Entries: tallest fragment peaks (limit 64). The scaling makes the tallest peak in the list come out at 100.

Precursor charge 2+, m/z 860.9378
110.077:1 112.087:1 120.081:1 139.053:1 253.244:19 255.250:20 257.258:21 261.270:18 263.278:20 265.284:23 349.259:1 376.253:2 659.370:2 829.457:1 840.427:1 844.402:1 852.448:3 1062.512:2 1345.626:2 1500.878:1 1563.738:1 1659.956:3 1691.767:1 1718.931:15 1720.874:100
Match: [TMTpro]-APADFAPQC[Carbamidomethyl]LNGR
P(correct): 0.90
PTMs: a TMTpro tag on the N-terminus and carbamidomethylation on C9
Mass error: -4.5 ppm
Matched intensity: 42%
Cleavages seen: 3 of 12
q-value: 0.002
Neutral mass: 1719.861 Da
Residues the ladder does not order: P2-D4, F5-A6, P7-R13
Matched peaks:
- immonium R-NH3, 112.087
- immonium F, 120.081
- b1+, 376.253
- b4+, 659.370
- y7+, 844.402
- y9+, 1062.512
- y12+, 1345.626
- precursor+, 1720.874

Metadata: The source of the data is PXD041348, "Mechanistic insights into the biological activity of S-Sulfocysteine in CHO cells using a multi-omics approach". Organism(s): Cricetulus griseus. Sample conditions: run type: fraction series; strain: CHO-K1 GS; material: cells; extract: tryptic peptides, high pH reversed-phase fraction; fraction: fraction 3. Cleaved with trypsin. Instrument | timsTOF Pro.